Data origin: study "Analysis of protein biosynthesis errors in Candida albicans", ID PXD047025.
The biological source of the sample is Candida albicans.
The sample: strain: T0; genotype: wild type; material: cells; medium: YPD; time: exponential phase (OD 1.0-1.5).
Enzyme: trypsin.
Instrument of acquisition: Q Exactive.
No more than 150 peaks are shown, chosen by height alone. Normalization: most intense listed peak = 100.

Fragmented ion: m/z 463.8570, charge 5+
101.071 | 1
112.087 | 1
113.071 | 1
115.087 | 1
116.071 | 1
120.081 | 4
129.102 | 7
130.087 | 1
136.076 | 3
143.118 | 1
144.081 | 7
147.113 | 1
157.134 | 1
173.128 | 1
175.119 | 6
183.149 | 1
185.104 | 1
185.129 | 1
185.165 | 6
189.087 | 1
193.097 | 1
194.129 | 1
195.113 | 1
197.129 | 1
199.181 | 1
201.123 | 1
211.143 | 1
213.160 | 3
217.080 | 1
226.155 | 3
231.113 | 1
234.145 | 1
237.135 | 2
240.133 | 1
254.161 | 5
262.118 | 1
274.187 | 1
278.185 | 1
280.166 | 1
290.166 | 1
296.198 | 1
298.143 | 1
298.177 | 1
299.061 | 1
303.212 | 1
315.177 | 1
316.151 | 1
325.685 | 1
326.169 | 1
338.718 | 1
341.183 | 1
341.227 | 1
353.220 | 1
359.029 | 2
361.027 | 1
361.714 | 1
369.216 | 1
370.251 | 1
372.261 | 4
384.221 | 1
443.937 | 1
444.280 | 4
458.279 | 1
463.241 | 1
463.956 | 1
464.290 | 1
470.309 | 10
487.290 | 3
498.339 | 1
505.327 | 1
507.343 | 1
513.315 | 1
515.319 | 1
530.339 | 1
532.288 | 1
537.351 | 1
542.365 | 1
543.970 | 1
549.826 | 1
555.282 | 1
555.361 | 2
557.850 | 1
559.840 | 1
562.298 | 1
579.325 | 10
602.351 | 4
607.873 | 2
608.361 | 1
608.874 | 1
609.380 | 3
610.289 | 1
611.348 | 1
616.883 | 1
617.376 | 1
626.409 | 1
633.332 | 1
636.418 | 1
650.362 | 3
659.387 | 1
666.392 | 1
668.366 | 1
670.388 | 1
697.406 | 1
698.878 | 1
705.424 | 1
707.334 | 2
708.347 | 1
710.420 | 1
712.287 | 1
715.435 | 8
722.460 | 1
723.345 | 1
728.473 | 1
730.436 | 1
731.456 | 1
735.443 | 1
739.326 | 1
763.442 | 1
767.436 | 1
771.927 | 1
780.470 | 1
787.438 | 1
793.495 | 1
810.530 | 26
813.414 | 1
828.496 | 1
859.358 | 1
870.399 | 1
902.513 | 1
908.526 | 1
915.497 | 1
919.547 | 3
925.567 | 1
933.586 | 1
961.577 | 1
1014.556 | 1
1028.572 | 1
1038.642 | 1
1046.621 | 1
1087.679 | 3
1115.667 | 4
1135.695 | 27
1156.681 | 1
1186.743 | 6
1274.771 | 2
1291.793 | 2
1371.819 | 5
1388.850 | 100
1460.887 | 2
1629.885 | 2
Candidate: GVSELSISKEEKLQQELNKR
Assignment confidence: uncertain, 60%
Close rivals: n/a
Fragment annotation:
| m/z | ion |
|---|---|
| 101.071 | imm. Q |
| 112.087 | imm. R-NH3 |
| 129.102 | a_2 |
| 175.119 | y_1 |
| 303.212 | y_2 |
| 513.315 | y_4-NH3 |
| 530.339 | y_4 |
| 543.970 | y_13³⁺ |
| 555.282 | b_6-H2O |
| 659.387 | y_5 |
| 668.366 | b_7-H2O |
| 698.878 | y_11-H2O²⁺ |
| 771.927 | y_12²⁺ |
| 787.438 | y_6 |
| 915.497 | y_7 |
| 1028.572 | y_8 |
| 1156.681 | y_9 |
| 1629.885 | y_13 |